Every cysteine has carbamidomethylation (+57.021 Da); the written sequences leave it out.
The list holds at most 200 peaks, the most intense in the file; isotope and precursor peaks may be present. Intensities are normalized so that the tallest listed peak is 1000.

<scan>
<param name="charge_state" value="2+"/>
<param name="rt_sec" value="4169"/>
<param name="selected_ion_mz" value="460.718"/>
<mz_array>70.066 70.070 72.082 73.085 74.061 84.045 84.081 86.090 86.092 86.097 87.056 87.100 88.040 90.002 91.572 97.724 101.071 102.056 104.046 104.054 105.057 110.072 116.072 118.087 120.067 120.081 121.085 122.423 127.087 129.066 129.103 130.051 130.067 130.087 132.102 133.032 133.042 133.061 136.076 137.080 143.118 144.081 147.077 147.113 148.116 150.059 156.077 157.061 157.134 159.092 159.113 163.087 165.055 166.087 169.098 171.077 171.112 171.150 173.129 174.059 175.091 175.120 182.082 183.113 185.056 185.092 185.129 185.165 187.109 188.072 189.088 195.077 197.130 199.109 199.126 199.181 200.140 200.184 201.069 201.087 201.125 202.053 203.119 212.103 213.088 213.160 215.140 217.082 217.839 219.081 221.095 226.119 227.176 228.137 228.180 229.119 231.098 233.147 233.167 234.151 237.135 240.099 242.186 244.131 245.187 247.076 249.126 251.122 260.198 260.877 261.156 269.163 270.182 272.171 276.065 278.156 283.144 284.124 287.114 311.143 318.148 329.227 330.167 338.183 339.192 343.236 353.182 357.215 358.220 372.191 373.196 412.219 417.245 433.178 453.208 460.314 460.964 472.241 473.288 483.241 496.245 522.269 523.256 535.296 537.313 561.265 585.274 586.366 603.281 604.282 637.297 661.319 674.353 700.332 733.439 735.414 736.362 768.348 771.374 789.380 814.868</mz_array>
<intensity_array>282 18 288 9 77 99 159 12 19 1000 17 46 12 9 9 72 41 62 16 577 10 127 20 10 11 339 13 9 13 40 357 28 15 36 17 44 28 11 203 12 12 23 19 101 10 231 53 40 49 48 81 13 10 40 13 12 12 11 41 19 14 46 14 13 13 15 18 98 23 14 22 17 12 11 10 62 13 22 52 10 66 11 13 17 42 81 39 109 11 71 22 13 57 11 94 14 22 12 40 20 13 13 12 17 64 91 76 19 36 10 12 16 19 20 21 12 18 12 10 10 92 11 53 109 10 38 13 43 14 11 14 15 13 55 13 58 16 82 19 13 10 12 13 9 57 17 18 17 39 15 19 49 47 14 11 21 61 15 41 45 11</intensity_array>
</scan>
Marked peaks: y(1) +M 150.059 | y(2) +A 221.095 | y(3) +P 318.148 | y(4) +D 433.178 | y(5) +K 561.265 | y(6) +L 674.353 | y(7) +D 789.380 | b(2) +MD 247.076 | b(5) +LKD 603.281 | b(6) +P 700.332 | b(7) +A 771.374 | b(5)-H2O 585.274 | a(2) 219.081 | internal DPA 284.124 | internal DLK 357.215 | internal KDPA 412.219 | internal DLKD 472.241 | imm P 70.066 | imm K-NH3 84.081 | imm L/I 86.097 | imm D 88.040 | imm M 104.054 | imm L/I iso1 87.100 | imm M iso1 105.057 | internal DLK iso1 358.220 | b(5) iso1 604.282
Possible identities:
1. MDLKDPAM, 0.95
Elemental formula: C38H65N9O13S2
Monoisotopic mass: 919.4143 Da
Cleavages seen: 7 of 7
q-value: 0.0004
Protein: Large ribosomal subunit protein eL28 (NEMVEDRAFT_v1g236761, A7RYT2)
Location: 104-111
Species: Nematostella vectensis
Observed mass: 919.421 Da
Termini: one end was not made by the enzyme

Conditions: Sample organism: Nematostella vectensis. Experimental condition: material: whole polyps (3 females pooled); strain: North Carolina population; treatment: control (20 °C, normal conditions). The digestion used trypsin. MS/MS on Q Exactive, fragmentation by HCD.